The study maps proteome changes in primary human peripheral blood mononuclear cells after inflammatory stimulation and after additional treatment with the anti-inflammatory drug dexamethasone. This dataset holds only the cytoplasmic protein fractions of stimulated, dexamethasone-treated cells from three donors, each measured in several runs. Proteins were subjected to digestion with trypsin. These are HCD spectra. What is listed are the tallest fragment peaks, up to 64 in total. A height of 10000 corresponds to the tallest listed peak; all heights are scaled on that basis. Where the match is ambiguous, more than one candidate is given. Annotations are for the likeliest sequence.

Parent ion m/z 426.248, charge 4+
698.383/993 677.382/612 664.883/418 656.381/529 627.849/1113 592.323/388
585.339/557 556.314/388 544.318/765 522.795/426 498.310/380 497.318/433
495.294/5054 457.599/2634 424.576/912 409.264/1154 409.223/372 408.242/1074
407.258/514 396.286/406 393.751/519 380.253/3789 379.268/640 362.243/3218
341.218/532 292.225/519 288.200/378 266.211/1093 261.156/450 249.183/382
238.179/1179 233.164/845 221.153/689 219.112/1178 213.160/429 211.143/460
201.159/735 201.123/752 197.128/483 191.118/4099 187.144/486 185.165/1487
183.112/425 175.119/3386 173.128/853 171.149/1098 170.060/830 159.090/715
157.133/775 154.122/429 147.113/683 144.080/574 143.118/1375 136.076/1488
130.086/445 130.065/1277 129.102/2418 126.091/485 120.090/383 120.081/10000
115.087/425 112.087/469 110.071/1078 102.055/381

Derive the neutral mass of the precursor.
M = (m/z − 1.00728) × 4 = 1700.963 Da.

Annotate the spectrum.
175.119 = y1 +R | 393.751 = y7²⁺ | 522.795 = y9²⁺ +EE | 424.576 = y11³⁺ +AR | 457.599 = y12³⁺ +V | 495.294 = y13³⁺ +L | 544.318 = y14³⁺ +F | 219.112 = b2 +AF | 498.310 = y4-NH3 | 656.381 = y6-NH3 | 627.849 = y11-NH3²⁺ | 677.382 = b13-H2O²⁺ | 191.118 = a2 | 185.165 = internal-LV-CO | 213.160 = internal-LV | 102.055 = imm E | 112.087 = imm R-NH3 | 120.081 = imm F

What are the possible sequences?
AFLVAREELASALRR
Est. probability: 98%

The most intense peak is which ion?
The signal at m/z 120.081 is annotated imm F: the immonium ion of phenylalanine.

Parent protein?
E3 ubiquitin-protein ligase RNF31 (RNF31, Q96EP0), residues 9 to 23.

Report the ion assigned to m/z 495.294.
For m/z 495.294, the assignment is y13³⁺: the last 13 residues (LVAREELASALRR), charge 3+.